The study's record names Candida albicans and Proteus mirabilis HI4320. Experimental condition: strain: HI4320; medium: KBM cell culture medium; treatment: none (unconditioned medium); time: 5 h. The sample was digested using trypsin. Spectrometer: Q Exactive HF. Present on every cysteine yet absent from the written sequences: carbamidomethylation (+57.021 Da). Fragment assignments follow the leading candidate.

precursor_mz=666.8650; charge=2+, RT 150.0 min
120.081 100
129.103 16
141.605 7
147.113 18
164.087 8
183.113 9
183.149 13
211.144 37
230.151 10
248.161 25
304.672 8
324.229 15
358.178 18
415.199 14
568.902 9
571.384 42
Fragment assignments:
- 147.113: y1 +K
- 248.161: y2 +T
- 571.384: y5 +PLI
- 358.178: b3 +(pyro)-QVF
- 415.199: b4 +G
- 129.103: y1-18
- 230.151: y2-18
- 183.113: a2
- 183.149: int(PL-28)
- 211.144: int(PL)
- 324.229: int(PLI)
- 120.081: immonium F
ID: (pyro)-QVFGM(ox)TVPLITK [90%]
Modified residues: cyclisation to pyroglutamate on the N-terminus and oxidation on M5
Calculated monoisotopic mass: 1331.7159 Da
Error: -0.3 ppm
Backbone bonds with an ion: 5 of 11
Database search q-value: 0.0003
Measured neutral mass: 1331.715 Da